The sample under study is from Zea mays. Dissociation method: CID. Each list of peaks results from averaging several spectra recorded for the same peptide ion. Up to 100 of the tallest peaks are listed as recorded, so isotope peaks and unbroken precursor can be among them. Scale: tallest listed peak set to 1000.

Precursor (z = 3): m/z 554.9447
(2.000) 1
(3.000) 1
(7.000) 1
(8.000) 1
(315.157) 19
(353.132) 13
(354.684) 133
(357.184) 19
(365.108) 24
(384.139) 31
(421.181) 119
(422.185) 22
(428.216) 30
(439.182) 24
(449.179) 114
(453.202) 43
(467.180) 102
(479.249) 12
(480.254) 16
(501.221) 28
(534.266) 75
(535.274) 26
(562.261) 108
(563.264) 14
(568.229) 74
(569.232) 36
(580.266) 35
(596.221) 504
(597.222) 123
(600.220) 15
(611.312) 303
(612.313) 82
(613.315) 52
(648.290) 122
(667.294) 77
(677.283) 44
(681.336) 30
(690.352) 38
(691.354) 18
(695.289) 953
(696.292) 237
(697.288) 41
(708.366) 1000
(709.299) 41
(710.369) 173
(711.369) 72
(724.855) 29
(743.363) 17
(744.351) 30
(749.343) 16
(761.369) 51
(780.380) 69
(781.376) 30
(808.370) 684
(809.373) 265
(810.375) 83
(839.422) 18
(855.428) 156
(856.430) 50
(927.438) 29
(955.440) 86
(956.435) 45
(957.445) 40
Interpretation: DVDHEVIFPGMYLK, 99%
Mods: none
Share of listed intensity explained: 83%
Residues the ladder does not order: D1-V2, D3-H4, G10-K14
Assigned peaks: 611.312 y5, 708.366 y6, 354.684 y6^2+, 855.428 y7, 428.216 y7^2+, 724.855 y12^2+, 467.180 b4, 596.221 b5, 695.289 b6, 808.370 b7, 955.440 b8, 677.283 b6-H2O, 439.182 a4, 568.229 a5, 667.294 a6, 780.380 a7, 927.438 a8, 449.179 int(PGMY), 479.249 int(HEVI), 562.261 int(PGMYL), 563.264 int(PGMYL) isotope, 569.232 a5 isotope, 597.222 b5 isotope, 612.313 y5 isotope, 613.315 y5 2nd isotope, 696.292 b6 isotope, 697.288 b6 2nd isotope, 781.376 a7 isotope, 809.373 b7 isotope, 810.375 b7 2nd isotope, 856.430 y7 isotope, 956.435 b8 isotope, 957.445 b8 2nd isotope